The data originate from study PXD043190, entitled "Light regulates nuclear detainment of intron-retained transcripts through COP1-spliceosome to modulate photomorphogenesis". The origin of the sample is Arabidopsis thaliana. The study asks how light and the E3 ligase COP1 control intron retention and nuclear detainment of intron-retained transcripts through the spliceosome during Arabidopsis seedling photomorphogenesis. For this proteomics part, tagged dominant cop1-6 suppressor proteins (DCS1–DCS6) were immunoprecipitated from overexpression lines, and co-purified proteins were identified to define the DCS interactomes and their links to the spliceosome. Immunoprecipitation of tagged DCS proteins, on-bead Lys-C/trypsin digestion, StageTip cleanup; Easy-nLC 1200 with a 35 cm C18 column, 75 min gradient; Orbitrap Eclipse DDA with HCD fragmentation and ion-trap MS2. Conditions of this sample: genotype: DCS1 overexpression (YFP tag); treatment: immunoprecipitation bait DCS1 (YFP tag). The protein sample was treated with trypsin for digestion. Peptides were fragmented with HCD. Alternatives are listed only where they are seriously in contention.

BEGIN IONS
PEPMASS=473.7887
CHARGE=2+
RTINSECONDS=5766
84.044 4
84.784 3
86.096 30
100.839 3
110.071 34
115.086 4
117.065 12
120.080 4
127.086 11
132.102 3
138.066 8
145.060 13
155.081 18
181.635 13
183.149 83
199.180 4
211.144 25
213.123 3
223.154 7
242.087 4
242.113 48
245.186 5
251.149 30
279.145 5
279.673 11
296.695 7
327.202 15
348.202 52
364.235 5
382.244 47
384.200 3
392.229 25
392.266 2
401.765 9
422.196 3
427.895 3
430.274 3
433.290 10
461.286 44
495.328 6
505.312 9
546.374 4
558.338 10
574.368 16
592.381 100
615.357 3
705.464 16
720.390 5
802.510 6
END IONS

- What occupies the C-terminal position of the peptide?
  Leucine or isoleucine [L/I].

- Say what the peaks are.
  y1+ +L (132.102), y2+ +L (245.186), y3+ +H (382.244), y4+ +L (495.328), y5+ +P (592.381), y5++ (296.695), y6+ +L (705.464), y7+ +P (802.510), y7++ (401.765), y8++ +G (430.274), b2+ +SG (145.060), b3+ +P (242.113), y3-H2O+ (364.235), a2+ (117.065), GP-CO internal (127.086), GP internal (155.081), PL-CO internal (183.149), PL internal (211.144), LH-CO internal (223.154), LH internal (251.149), PLH internal (348.202), LPLH internal (461.286), PLPLH internal (558.338), imm L/I (86.096), imm H (110.071)

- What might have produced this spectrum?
    SGPLPLHLL [99%]

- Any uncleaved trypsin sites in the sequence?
  Count: 0.

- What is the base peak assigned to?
  The peak at m/z 592.381 comes from y5+, that is, the last 5 residues (PLHLL), charge 1+.

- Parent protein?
  sn-2 acyl-lipid omega-3 desaturase (ferredoxin), chloroplastic (FAD7, P46310), residues 401 to 409; number of other genes with the same peptide: 8.

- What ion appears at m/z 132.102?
  The peak at m/z 132.102 belongs to y1+, i.e. the last residue (L), charge 1+.